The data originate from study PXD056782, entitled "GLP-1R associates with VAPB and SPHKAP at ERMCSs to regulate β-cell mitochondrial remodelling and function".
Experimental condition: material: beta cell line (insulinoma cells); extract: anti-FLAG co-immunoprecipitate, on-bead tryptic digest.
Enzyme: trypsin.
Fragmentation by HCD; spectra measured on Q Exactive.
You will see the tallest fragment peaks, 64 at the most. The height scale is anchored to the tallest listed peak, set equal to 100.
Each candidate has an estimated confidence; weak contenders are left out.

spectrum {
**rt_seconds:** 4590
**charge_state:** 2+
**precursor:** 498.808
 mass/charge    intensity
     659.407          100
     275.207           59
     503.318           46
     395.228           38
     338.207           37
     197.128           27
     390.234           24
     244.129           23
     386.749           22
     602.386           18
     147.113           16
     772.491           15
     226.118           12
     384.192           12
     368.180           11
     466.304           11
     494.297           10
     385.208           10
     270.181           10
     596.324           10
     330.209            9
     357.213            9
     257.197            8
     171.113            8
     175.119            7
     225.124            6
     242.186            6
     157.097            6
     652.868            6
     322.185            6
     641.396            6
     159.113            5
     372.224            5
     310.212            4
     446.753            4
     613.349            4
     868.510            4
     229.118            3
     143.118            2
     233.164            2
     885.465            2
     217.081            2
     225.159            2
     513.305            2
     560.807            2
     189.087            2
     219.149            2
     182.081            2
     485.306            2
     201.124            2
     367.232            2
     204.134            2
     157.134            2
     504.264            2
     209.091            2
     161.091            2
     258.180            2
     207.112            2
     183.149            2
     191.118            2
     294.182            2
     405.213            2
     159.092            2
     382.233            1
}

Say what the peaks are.
y6 = 659.407, y2 = 275.207, y4 = 503.318, b4 = 395.228, b3 = 338.207, a2 = 197.128, y3 = 390.234, DK internal = 244.129, y7 2+ = 386.749, y5 = 602.386, y1 = 147.113, y7 = 772.491, a5 = 466.304, b5 = 494.297, GVID internal = 385.208, LGV internal = 270.181, y6 2+ = 330.209, IDK internal = 357.213, y2-H2O = 257.197, LG internal = 171.113, b2 = 225.124, GV internal = 157.097, y6-H2O = 641.396, y3-H2O = 372.224, a3 = 310.212, ID internal = 229.118, LG-CO internal = 143.118, y4-H2O = 485.306, ID-CO internal = 201.124, a4 = 367.232, y2-NH3 = 258.180, b2-H2O = 207.112

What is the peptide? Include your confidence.
[Gln->pyro-Glu]-QILGVIDKK
Posterior probability: 0.99
Not ruled out: none